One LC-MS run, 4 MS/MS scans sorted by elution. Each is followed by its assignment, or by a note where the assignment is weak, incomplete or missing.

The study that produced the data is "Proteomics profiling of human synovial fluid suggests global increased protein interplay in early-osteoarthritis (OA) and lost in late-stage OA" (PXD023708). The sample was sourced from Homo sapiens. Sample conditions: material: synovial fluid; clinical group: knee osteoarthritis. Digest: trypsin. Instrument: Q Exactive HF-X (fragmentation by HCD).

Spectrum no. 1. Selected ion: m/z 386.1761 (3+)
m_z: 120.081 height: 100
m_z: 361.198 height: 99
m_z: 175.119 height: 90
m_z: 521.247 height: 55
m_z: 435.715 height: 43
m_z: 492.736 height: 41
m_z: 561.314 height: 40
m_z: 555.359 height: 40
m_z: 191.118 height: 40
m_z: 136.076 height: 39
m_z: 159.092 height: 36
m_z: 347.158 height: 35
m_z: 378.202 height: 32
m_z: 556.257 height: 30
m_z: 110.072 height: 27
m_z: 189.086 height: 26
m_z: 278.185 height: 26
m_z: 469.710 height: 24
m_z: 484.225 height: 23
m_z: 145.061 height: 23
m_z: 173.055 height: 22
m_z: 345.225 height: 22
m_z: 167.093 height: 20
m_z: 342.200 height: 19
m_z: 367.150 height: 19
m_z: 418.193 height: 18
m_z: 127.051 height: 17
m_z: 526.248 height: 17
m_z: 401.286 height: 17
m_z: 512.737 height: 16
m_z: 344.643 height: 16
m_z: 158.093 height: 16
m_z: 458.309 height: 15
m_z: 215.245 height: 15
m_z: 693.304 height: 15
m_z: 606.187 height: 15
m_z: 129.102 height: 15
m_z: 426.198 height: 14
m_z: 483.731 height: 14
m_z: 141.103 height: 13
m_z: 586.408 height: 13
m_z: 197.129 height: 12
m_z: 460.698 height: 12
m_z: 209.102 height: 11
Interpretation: DGNDH[Carbamidomethyl]SLWR
Confidence: 75%
Peak assignments:
m_z: 120.081 height: 100 annotation: none
m_z: 361.198 height: 99 annotation: y2
m_z: 175.119 height: 90 annotation: y1
m_z: 521.247 height: 55 annotation: y8²⁺
m_z: 435.715 height: 43 annotation: y6²⁺
m_z: 492.736 height: 41 annotation: y7²⁺
m_z: 561.314 height: 40 annotation: y4
m_z: 555.359 height: 40 annotation: none
m_z: 191.118 height: 40 annotation: none
m_z: 136.076 height: 39 annotation: none
m_z: 159.092 height: 36 annotation: immonium W
m_z: 347.158 height: 35 annotation: none
m_z: 378.202 height: 32 annotation: y5²⁺
m_z: 556.257 height: 30 annotation: none
m_z: 110.072 height: 27 annotation: immonium H
m_z: 189.086 height: 26 annotation: none
m_z: 278.185 height: 26 annotation: none
m_z: 469.710 height: 24 annotation: none
m_z: 484.225 height: 23 annotation: y7-NH3²⁺
m_z: 145.061 height: 23 annotation: a2
m_z: 173.055 height: 22 annotation: b2
m_z: 345.225 height: 22 annotation: none
m_z: 167.093 height: 20 annotation: none
m_z: 342.200 height: 19 annotation: none
m_z: 367.150 height: 19 annotation: none
m_z: 418.193 height: 18 annotation: none
m_z: 127.051 height: 17 annotation: none
m_z: 526.248 height: 17 annotation: none
m_z: 401.286 height: 17 annotation: none
m_z: 512.737 height: 16 annotation: y8-NH3²⁺
m_z: 344.643 height: 16 annotation: none
m_z: 158.093 height: 16 annotation: y1-NH3
m_z: 458.309 height: 15 annotation: none
m_z: 215.245 height: 15 annotation: none
m_z: 693.304 height: 15 annotation: none
m_z: 606.187 height: 15 annotation: none
m_z: 129.102 height: 15 annotation: none
m_z: 426.198 height: 14 annotation: none
m_z: 483.731 height: 14 annotation: y7-H2O²⁺
m_z: 141.103 height: 13 annotation: none
m_z: 586.408 height: 13 annotation: none
m_z: 197.129 height: 12 annotation: none
m_z: 460.698 height: 12 annotation: none
m_z: 209.102 height: 11 annotation: none

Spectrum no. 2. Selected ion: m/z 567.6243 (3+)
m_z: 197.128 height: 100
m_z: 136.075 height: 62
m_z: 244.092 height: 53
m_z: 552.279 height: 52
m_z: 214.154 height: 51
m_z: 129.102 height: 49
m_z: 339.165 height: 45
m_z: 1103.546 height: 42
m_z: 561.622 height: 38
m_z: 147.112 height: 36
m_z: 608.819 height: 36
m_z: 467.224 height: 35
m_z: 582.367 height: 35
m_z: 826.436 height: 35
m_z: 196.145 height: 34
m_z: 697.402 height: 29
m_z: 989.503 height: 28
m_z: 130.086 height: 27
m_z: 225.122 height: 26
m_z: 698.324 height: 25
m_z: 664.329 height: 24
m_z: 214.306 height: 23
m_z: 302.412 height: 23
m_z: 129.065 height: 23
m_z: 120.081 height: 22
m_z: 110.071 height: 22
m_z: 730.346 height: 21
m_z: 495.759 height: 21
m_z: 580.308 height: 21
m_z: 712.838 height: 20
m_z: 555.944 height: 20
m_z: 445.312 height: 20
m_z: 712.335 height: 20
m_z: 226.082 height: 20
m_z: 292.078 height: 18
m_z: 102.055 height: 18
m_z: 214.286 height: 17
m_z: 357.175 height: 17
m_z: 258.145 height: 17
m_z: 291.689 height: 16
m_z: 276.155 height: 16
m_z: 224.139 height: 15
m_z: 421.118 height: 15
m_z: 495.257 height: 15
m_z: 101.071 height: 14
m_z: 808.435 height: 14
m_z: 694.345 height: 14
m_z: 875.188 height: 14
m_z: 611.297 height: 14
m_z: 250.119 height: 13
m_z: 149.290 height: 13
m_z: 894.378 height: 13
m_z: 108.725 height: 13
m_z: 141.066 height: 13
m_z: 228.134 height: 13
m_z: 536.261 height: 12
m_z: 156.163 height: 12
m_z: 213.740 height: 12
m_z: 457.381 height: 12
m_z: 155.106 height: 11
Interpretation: QLNEINYEDHK[Carbamidomethyl]LK
Confidence: 70%
Peak assignments:
m_z: 197.128 height: 100 annotation: none
m_z: 136.075 height: 62 annotation: immonium Y
m_z: 244.092 height: 53 annotation: NE internal
m_z: 552.279 height: 52 annotation: y8²⁺
m_z: 214.154 height: 51 annotation: a2
m_z: 129.102 height: 49 annotation: y1-H2O
m_z: 339.165 height: 45 annotation: b3-NH3
m_z: 1103.546 height: 42 annotation: y8
m_z: 561.622 height: 38 annotation: precursor-H2O³⁺
m_z: 147.112 height: 36 annotation: y1
m_z: 608.819 height: 36 annotation: y9²⁺
m_z: 467.224 height: 35 annotation: b4-H2O
m_z: 582.367 height: 35 annotation: y4
m_z: 826.436 height: 35 annotation: y6
m_z: 196.145 height: 34 annotation: none
m_z: 697.402 height: 29 annotation: y5
m_z: 989.503 height: 28 annotation: y7
m_z: 130.086 height: 27 annotation: y1-NH3
m_z: 225.122 height: 26 annotation: b2-NH3
m_z: 698.324 height: 25 annotation: none
m_z: 664.329 height: 24 annotation: y10-H2O²⁺
m_z: 214.306 height: 23 annotation: none
m_z: 302.412 height: 23 annotation: none
m_z: 129.065 height: 23 annotation: none
m_z: 120.081 height: 22 annotation: none
m_z: 110.071 height: 22 annotation: immonium H
m_z: 730.346 height: 21 annotation: none
m_z: 495.759 height: 21 annotation: none
m_z: 580.308 height: 21 annotation: b5-H2O
m_z: 712.838 height: 20 annotation: b11-H2O²⁺ iso1
m_z: 555.944 height: 20 annotation: none
m_z: 445.312 height: 20 annotation: y3
m_z: 712.335 height: 20 annotation: b11-H2O²⁺
m_z: 226.082 height: 20 annotation: NE-H2O internal
m_z: 292.078 height: 18 annotation: none
m_z: 102.055 height: 18 annotation: immonium E
m_z: 214.286 height: 17 annotation: none
m_z: 357.175 height: 17 annotation: LNE internal
m_z: 258.145 height: 17 annotation: none
m_z: 291.689 height: 16 annotation: y4²⁺
m_z: 276.155 height: 16 annotation: none
m_z: 224.139 height: 15 annotation: b2-H2O
m_z: 421.118 height: 15 annotation: none
m_z: 495.257 height: 15 annotation: y7²⁺
m_z: 101.071 height: 14 annotation: a1
m_z: 808.435 height: 14 annotation: y6-H2O
m_z: 694.345 height: 14 annotation: b6-H2O
m_z: 875.188 height: 14 annotation: none
m_z: 611.297 height: 14 annotation: none
m_z: 250.119 height: 13 annotation: none
m_z: 149.290 height: 13 annotation: none
m_z: 894.378 height: 13 annotation: none
m_z: 108.725 height: 13 annotation: none
m_z: 141.066 height: 13 annotation: none
m_z: 228.134 height: 13 annotation: LN internal
m_z: 536.261 height: 12 annotation: none
m_z: 156.163 height: 12 annotation: none
m_z: 213.740 height: 12 annotation: none
m_z: 457.381 height: 12 annotation: none
m_z: 155.106 height: 11 annotation: none

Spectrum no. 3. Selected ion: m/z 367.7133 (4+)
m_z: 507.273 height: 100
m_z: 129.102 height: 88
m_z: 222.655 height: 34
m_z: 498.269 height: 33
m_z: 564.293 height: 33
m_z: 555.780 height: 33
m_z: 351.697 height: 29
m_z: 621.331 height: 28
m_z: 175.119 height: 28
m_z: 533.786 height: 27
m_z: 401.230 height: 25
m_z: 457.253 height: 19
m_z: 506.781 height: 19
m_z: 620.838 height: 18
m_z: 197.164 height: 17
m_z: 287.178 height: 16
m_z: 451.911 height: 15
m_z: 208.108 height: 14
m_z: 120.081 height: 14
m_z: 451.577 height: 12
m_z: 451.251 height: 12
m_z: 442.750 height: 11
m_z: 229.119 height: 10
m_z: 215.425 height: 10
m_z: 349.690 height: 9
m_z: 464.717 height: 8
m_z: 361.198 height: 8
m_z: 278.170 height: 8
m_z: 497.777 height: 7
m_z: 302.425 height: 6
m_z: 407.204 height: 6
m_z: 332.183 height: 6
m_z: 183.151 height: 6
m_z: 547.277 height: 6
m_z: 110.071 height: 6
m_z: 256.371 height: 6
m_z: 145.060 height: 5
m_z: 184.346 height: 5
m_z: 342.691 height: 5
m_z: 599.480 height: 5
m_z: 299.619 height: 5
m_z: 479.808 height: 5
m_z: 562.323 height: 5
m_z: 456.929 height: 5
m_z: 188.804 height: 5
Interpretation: none found

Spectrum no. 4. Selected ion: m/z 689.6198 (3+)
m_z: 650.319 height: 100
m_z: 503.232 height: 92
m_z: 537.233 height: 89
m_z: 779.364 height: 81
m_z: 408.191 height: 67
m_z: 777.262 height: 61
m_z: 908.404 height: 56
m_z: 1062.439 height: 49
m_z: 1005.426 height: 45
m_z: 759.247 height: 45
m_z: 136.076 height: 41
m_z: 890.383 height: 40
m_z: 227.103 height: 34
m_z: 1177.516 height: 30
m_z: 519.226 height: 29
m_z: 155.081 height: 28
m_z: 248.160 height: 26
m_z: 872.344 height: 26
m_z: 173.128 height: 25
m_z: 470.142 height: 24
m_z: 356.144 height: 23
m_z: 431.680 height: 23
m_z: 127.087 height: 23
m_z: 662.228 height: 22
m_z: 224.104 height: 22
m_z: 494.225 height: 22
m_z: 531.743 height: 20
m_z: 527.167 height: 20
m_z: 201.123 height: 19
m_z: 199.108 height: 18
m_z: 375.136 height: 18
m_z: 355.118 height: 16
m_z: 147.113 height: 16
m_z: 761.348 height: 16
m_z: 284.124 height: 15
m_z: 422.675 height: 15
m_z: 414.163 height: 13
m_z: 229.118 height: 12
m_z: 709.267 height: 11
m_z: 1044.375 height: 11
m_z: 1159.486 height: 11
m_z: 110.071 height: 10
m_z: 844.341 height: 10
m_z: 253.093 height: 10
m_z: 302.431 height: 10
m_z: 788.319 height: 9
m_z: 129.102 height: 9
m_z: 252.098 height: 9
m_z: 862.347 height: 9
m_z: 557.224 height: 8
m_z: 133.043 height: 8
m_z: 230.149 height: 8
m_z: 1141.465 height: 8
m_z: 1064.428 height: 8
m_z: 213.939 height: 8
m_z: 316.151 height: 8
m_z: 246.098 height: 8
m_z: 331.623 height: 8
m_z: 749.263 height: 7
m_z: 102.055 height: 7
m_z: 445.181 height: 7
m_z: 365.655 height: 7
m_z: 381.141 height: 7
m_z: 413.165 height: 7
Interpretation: GC[Carbamidomethyl]HDGYSLDGPEEIEC[Carbamidomethyl]TK
Confidence: 99%
Protein match: Beta-2-glycoprotein 1 (APOH, P02749); Protein's organism: Homo sapiens; Specificity: one end was not made by the enzyme
Peak assignments:
m_z: 650.319 height: 100 annotation: y5
m_z: 503.232 height: 92 annotation: y8²⁺
m_z: 537.233 height: 89 annotation: y4
m_z: 779.364 height: 81 annotation: y6
m_z: 408.191 height: 67 annotation: y3
m_z: 777.262 height: 61 annotation: b7
m_z: 908.404 height: 56 annotation: y7
m_z: 1062.439 height: 49 annotation: none
m_z: 1005.426 height: 45 annotation: none
m_z: 759.247 height: 45 annotation: b7-H2O
m_z: 136.076 height: 41 annotation: immonium Y
m_z: 890.383 height: 40 annotation: none
m_z: 227.103 height: 34 annotation: PE internal
m_z: 1177.516 height: 30 annotation: none
m_z: 519.226 height: 29 annotation: y4-H2O
m_z: 155.081 height: 28 annotation: GP internal
m_z: 248.160 height: 26 annotation: y2
m_z: 872.344 height: 26 annotation: b8-H2O
m_z: 173.128 height: 25 annotation: SL-CO internal
m_z: 470.142 height: 24 annotation: b4
m_z: 356.144 height: 23 annotation: PEE internal
m_z: 431.680 height: 23 annotation: none
m_z: 127.087 height: 23 annotation: GP-CO internal
m_z: 662.228 height: 22 annotation: none
m_z: 224.104 height: 22 annotation: none
m_z: 494.225 height: 22 annotation: y8-H2O²⁺
m_z: 531.743 height: 20 annotation: y9²⁺
m_z: 527.167 height: 20 annotation: b5
m_z: 201.123 height: 19 annotation: SL internal
m_z: 199.108 height: 18 annotation: PE-CO internal
m_z: 375.136 height: 18 annotation: none
m_z: 355.118 height: 16 annotation: b3
m_z: 147.113 height: 16 annotation: y1
m_z: 761.348 height: 16 annotation: y6-H2O
m_z: 284.124 height: 15 annotation: GPE internal
m_z: 422.675 height: 15 annotation: none
m_z: 414.163 height: 13 annotation: none
m_z: 229.118 height: 12 annotation: LD internal
m_z: 709.267 height: 11 annotation: b13²⁺
m_z: 1044.375 height: 11 annotation: b10-H2O
m_z: 1159.486 height: 11 annotation: y10-H2O
m_z: 110.071 height: 10 annotation: immonium H
m_z: 844.341 height: 10 annotation: none
m_z: 253.093 height: 10 annotation: HD internal
m_z: 302.431 height: 10 annotation: none
m_z: 788.319 height: 9 annotation: none
m_z: 129.102 height: 9 annotation: y1-H2O
m_z: 252.098 height: 9 annotation: none
m_z: 862.347 height: 9 annotation: none
m_z: 557.224 height: 8 annotation: none
m_z: 133.043 height: 8 annotation: immonium C(cam)
m_z: 230.149 height: 8 annotation: y2-H2O
m_z: 1141.465 height: 8 annotation: none
m_z: 1064.428 height: 8 annotation: none
m_z: 213.939 height: 8 annotation: none
m_z: 316.151 height: 8 annotation: SLD internal
m_z: 246.098 height: 8 annotation: none
m_z: 331.623 height: 8 annotation: none
m_z: 749.263 height: 7 annotation: a7
m_z: 102.055 height: 7 annotation: immonium E
m_z: 445.181 height: 7 annotation: none
m_z: 365.655 height: 7 annotation: none
m_z: 381.141 height: 7 annotation: none
m_z: 413.165 height: 7 annotation: GPEE internal